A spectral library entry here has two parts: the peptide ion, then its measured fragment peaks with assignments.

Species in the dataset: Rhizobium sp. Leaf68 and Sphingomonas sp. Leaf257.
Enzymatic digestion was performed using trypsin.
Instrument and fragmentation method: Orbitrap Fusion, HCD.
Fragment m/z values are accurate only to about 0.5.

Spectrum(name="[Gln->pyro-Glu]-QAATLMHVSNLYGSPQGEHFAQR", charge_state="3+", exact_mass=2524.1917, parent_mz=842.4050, peak_list=[
    (136.1,27,"Y immonium"),
    (226.0,12),
    (329.7,9,"y5^2"),
    (337.1,14,"b4-H2O"),
    (355.2,13,"b4"),
    (374.2,11,"y3"),
    (422.6,9),
    (450.2,14),
    (468.3,12,"b5"),
    (478.1,10),
    (517.9,16),
    (521.4,16,"y4"),
    (526.6,8),
    (535.4,100,"y14^3 or y9^2"),
    (536.2,10),
    (570.1,7,"y10-H2O^2"),
    (575.4,17,"b11^2"),
    (578.8,21,"y10^2"),
    (598.5,8,"y11-H2O^2"),
    (607.4,14,"y11^2"),
    (642.9,7,"y17^3"),
    (658.4,20,"y5"),
    (688.9,17,"y12^2"),
    (736.2,16),
    (830.9,11),
    (835.5,13,"b8"),
    (836.7,49,"prec-H2O^3"),
    (837.5,11),
    (844.4,28,"y7"),
    (845.6,22),
    (846.5,12),
    (895.7,12,"y16^2"),
    (964.2,23,"y17^2"),
    (972.5,8,"y8"),
    (1029.6,16,"y18^2"),
    (1036.6,22,"b10"),
    (1037.6,8,"b10 iso1"),
    (1069.6,42,"y9"),
    (1070.6,14,"y9 iso1"),
    (1149.6,9,"b11")
])
Confidence: confident, 99%